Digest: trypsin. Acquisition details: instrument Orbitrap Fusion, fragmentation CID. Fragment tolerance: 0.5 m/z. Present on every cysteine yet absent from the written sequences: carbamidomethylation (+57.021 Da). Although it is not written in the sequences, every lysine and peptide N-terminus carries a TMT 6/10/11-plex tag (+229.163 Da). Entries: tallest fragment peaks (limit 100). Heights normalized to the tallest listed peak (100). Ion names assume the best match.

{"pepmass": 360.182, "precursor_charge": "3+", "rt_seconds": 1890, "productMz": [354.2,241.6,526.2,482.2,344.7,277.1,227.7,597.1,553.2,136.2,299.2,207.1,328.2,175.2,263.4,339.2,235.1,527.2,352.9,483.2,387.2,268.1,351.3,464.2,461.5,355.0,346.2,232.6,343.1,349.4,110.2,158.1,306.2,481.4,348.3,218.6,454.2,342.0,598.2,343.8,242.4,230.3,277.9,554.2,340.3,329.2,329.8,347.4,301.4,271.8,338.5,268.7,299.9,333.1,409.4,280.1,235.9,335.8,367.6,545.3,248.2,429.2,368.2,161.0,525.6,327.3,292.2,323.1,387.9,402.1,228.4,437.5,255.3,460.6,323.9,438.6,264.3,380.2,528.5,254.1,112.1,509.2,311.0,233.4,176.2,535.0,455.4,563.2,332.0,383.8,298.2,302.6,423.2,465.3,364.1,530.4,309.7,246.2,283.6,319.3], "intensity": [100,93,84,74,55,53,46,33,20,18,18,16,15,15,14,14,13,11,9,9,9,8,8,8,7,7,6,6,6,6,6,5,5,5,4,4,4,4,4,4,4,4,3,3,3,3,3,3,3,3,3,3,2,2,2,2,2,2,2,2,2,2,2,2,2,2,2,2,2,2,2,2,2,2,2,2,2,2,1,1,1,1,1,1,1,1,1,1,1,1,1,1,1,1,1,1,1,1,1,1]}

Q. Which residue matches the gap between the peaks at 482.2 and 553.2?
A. Here the gap is 71.0, a match for alanine (A) with its residue mass of 71.0.

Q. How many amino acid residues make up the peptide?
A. Peptide length = 7 residues.

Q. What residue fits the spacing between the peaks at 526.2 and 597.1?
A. The residue matching the gap of 70.9 is alanine (A), residue mass 71.0.

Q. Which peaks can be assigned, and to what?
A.
  175.2 y(1)
  526.2 y(4)
  263.4 y(4)++
  597.1 y(5)
  299.2 y(5)++
  367.6 y(6)++
  482.2 b(2)
  241.6 b(2)++
  553.2 b(3)
  277.1 b(3)++
  387.2 b(5)++
  464.2 b(2)-H2O
  454.2 a(2)
  354.2 p-H2O+++
  465.3 b(2)-H2O iso1
  483.2 b(2) iso1
  527.2 y(4) iso1
  554.2 b(3) iso1
  598.2 y(5) iso1

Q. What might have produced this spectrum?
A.
1. DHAYGMR (prob. 0.95)

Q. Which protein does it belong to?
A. Phosphoenolpyruvate synthase (PAPYR_4885, A0ABQ8UKY7), residues 313 to 319 (other genes whose proteins hold it: 1).